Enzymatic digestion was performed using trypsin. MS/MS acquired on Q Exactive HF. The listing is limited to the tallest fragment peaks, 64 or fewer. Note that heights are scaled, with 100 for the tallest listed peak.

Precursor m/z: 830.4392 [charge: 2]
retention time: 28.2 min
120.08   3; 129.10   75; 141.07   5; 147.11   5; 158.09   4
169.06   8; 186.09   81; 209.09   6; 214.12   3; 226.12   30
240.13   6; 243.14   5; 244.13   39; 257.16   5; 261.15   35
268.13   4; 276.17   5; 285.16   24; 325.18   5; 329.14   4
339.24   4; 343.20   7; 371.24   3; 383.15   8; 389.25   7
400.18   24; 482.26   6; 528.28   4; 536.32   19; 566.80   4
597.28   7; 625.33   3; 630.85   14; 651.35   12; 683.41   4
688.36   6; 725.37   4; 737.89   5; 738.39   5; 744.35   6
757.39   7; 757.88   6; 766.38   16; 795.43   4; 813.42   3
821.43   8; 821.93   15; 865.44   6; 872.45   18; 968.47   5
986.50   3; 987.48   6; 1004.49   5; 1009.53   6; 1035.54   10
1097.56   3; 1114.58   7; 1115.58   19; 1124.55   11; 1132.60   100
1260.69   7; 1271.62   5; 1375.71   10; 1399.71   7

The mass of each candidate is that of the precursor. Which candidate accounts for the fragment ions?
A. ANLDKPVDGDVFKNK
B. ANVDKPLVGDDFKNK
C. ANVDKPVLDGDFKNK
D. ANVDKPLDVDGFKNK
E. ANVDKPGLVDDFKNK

E, which is ANVDKPGLVDDFKNK.

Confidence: 99%
Peak identities:
1132.60 → y10+
186.09 → b2+
129.10 → y1-H2O+
244.13 → y2-NH3+
261.15 → y2+
400.18 → b4+
285.16 → b3+
1115.58 → y10-NH3+
536.32 → y4+
766.38 → y6+
821.93 → parent-NH3++
630.85 → y11++
651.35 → y5+
1124.55 → b11+
1375.71 → y12+
1035.54 → y9+
383.15 → b4-NH3+
821.43 → parent-H2O++
169.06 → b2-NH3+
1114.58 → y10-H2O+
597.28 → internal PGLVDD
757.39 → b14++
1399.71 → b13+
1260.69 → y11+
343.20 → internal VDK
389.25 → y3+
1009.53 → b10+
865.44 → y7+
482.26 → internal PGLVD
688.36 → y12++
1271.62 → b12+
257.16 → a3+
276.17 → internal FK
243.14 → y2-H2O+
147.11 → y1+
738.39 → y13++ M+1
737.89 → y13++
268.13 → b3-NH3+
566.80 → y10++
528.28 → b5+
329.14 → internal NVD
795.43 → b8+
158.09 → a2+
214.12 → internal NV
371.24 → y3-H2O+
625.33 → b6+
120.08 → immonium F